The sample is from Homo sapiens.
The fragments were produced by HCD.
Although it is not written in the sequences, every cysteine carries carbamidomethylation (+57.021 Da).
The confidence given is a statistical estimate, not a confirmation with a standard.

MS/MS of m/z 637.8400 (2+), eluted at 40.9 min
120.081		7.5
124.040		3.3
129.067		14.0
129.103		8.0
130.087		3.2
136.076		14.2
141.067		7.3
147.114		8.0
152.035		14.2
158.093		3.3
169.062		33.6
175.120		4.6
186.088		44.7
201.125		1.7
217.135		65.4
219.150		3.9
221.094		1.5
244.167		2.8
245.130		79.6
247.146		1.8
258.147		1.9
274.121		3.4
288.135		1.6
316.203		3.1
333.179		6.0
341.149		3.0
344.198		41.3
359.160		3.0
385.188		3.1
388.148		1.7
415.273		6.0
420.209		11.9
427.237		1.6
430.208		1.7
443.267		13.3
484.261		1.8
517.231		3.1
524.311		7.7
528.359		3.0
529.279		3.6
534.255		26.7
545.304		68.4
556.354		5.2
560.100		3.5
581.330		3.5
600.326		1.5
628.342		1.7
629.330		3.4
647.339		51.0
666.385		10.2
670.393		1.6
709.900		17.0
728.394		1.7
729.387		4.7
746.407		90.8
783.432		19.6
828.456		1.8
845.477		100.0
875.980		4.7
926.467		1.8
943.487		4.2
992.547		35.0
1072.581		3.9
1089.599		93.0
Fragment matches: [(147.114, "y1"), (333.179, "y3"), (420.209, "y4"), (534.255, "y5"), (647.339, "y6"), (746.407, "y7"), (845.477, "y8"), (992.547, "y9"), (1089.599, "y10"), (545.304, "y10++"), (186.088, "b2"), (430.208, "b4"), (529.279, "b5"), (628.342, "b6"), (129.103, "y1-H2O"), (130.087, "y1-NH3"), (258.147, "y2-H2O"), (517.231, "y5-NH3"), (728.394, "y7-H2O"), (729.387, "y7-NH3"), (828.456, "y8-NH3"), (1072.581, "y10-NH3"), (600.326, "y11-H2O++"), (169.062, "b2-NH3"), (158.093, "a2"), (629.330, "precursor-NH3++"), (217.135, "int. PF-CO"), (219.150, "int. FV-CO"), (245.130, "int. PF"), (247.146, "int. FV"), (344.198, "int. PFV"), (388.148, "int. NSGE"), (443.267, "int. PFVV"), (556.354, "int. PFVVL"), (670.393, "int. PFVVLN"), (120.081, "F immonium")]
Peptide: GQPFVVLNSGEK 0.90
Modifications: none
Monoisotopic mass: 1273.6667 Da
Bond coverage: 9 of 11
Taxon: Homo sapiens